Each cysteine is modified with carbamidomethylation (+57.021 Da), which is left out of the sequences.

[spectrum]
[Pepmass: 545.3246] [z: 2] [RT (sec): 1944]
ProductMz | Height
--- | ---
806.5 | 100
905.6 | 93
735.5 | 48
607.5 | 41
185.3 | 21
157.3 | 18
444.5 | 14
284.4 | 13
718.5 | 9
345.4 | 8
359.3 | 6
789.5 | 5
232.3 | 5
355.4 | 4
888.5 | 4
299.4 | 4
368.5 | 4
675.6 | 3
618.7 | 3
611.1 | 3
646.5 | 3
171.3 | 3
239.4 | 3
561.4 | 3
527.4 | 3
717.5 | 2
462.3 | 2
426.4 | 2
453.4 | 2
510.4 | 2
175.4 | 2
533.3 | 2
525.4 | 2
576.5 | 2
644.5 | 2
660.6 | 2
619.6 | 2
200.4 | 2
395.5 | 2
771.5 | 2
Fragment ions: 175.4: y1; 232.3: y2; 345.4: y3; 444.5: y4; 607.5: y5; 735.5: y6; 368.5: y6^2; 806.5: y7; 905.6: y8; 453.4: y8^2; 185.3: b2; 284.4: b3; 355.4: b4; 646.5: b6; 426.4: y4-18; 718.5: y6-17; 789.5: y7-17; 888.5: y8-17; 157.3: a2 or y1-18
Putative peptide: AIVAQYVLGR
Estimated probability: 99%
Alternative assignments: none
Formula: C50H84N14O13 | Error: +0.4 ppm | Precursor neutral mass: 1088.635 Da

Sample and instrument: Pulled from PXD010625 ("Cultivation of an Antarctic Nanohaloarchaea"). Recorded for this sample: run type: fraction series; organism: Candidatus Nanohaloarchaeum antarcticus with Halorubrum lacusprofundi (enrichment co-culture); material: cells (whole cell protein extract); extract: SDS-PAGE gel slice, in-gel trypsin digest; fraction: gel slice below 52 kDa. The protease used was trypsin. The peptides were measured on Orbitrap Fusion Lumos. Fragment m/z values are accurate only to about 0.5.